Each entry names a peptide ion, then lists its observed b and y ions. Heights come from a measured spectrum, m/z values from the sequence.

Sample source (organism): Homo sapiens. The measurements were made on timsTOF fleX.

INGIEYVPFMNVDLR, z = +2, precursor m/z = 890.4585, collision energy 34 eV
398.240(80.0%) [b4]
527.282(73.7%) [b5]
616.341(61.2%) [y5]
690.346(37.5%) [b6]
747.382(60.0%) [y6]
789.414(77.5%) [b7]
894.450(52.5%) [y7]
991.503(100.0%) [y8]
1090.571(47.5%) [y9]
1253.635(80.0%) [y10]
1382.677(53.8%) [y11]

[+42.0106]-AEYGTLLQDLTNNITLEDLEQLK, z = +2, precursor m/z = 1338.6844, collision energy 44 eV
260.197(36.2%) [y2]
388.255(30.2%) [y3]
463.182(69.8%) [b4]
517.298(68.1%) [y4]
564.230(55.2%) [b5]
630.382(100.0%) [y5]
677.314(93.1%) [b6]
745.409(81.9%) [y6]
790.398(91.4%) [b7]
874.452(75.0%) [y7]
918.457(40.5%) [b8]
987.536(71.5%) [y8]
1033.484(34.5%) [b9]
1088.583(58.6%) [y9]
1146.568(30.2%) [b10]
1201.667(45.7%) [y10]
1247.615(18.1%) [b11]
1315.710(9.5%) [y11]
1361.658(81.9%) [b12]
1429.753(52.6%) [y12]
1530.801(7.8%) [y13]
1689.833(16.4%) [b15]

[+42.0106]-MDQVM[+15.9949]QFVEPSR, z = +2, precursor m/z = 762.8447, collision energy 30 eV
359.204(75.8%) [y3]
417.144(100.0%) [b3]
488.246(54.9%) [y4]
516.212(75.8%) [b4]
587.315(95.6%) [y5]
663.248(24.2%) [b5]
734.383(92.3%) [y6]
791.306(59.3%) [b6]
862.442(78.0%) [y7]
938.375(61.5%) [b7]
1009.477(40.6%) [y8]
1037.443(47.2%) [b8]
1108.546(41.7%) [y9]
1166.486(34.1%) [b9]

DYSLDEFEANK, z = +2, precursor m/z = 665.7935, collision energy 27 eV
261.156(41.0%) [y2]
279.098(42.4%) [b2]
332.193(63.9%) [y3]
366.130(72.2%) [b3]
461.235(97.2%) [y4]
479.214(83.3%) [b4]
594.241(52.8%) [b5]
608.304(94.4%) [y5]
723.283(31.2%) [b6]
737.346(53.5%) [y6]
852.373(92.4%) [y7]
870.352(32.6%) [b7]
965.457(93.1%) [y8]
999.394(49.3%) [b8]
1052.490(100.0%) [y9]
1070.431(29.9%) [b9]

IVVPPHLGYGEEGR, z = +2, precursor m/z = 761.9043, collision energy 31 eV
232.140(56.8%) [y2]
312.228(69.1%) [b3]
643.393(100.0%) [b6]
767.332(58.0%) [y7]
1211.580(23.5%) [y11]

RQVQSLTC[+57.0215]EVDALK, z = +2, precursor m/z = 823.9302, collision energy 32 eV
384.235(62.0%) [b3]
446.261(31.9%) [y4]
674.372(66.4%) [y6]
712.410(38.9%) [b6]
813.458(34.5%) [b7]
1201.599(100.0%) [b10]
1316.626(27.4%) [b11]
1387.663(22.1%) [b12]

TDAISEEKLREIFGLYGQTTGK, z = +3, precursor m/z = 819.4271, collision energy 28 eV
534.288(60.4%) [y5]
693.367(100.0%) [b12^2]
754.373(36.9%) [y7]
795.412(54.1%) [b14^2]
851.954(33.3%) [b15^2]
867.457(51.4%) [y8]
920.502(25.2%) [y16^2]
924.479(20.7%) [y9]
933.486(78.4%) [b16^2]
1028.539(46.9%) [y18^2]
1085.081(9.9%) [y19^2]
1178.113(46.9%) [y21^2]